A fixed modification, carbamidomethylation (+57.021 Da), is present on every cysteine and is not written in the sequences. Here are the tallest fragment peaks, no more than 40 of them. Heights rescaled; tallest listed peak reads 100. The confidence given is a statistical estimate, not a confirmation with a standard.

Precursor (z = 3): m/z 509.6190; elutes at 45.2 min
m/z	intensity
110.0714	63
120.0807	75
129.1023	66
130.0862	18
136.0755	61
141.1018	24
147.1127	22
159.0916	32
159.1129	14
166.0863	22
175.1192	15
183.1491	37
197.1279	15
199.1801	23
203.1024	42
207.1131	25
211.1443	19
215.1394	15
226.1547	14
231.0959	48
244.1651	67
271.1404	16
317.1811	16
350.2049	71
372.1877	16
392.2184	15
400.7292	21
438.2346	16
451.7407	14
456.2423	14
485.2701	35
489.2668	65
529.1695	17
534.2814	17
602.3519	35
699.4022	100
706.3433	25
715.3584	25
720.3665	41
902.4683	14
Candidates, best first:
* TELK(gg)EIPLSSAPK (0.99)
PTMs: a diglycine remnant of ubiquitin on K4
Monoisotopic mass: 1525.8352 Da
Precursor error: -0.0 ppm
Cleavages seen: 7 of 12
Protein: Protein SYS1 homolog (Sys1, Q78S06)
Location: 141-153
Observed mass: 1525.835 Da
Residues whose order the peaks leave open: T1-E2, L3-E5, S9-A11
Labelled peaks: 699.4022 (y7) | 350.2049 (y7++) | 244.1651 (y2) | 129.1023 (y1-H2O) | 489.2668 (y5) | 231.0959 (b2) | 203.1024 (a2) | 602.3519 (y6) | 485.2701 (int(ELK(gg))) | 715.3584 (b5) | 147.1127 (y1) | 130.0862 (y1-NH3) | 456.2423 (int(PLSSA)) | 226.1547 (y2-H2O)

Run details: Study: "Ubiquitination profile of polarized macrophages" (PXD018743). The sample was obtained from Mus musculus. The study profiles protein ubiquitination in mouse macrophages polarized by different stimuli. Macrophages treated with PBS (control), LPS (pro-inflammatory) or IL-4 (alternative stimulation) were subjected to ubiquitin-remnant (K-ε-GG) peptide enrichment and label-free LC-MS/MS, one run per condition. Experimental condition: material: macrophages; treatment: interleukin-4; extract: K-ε-GG ubiquitin remnant peptide enrichment. The enzyme used for digestion was trypsin. Mass spectrometer: Q Exactive. Fragmentation method: HCD.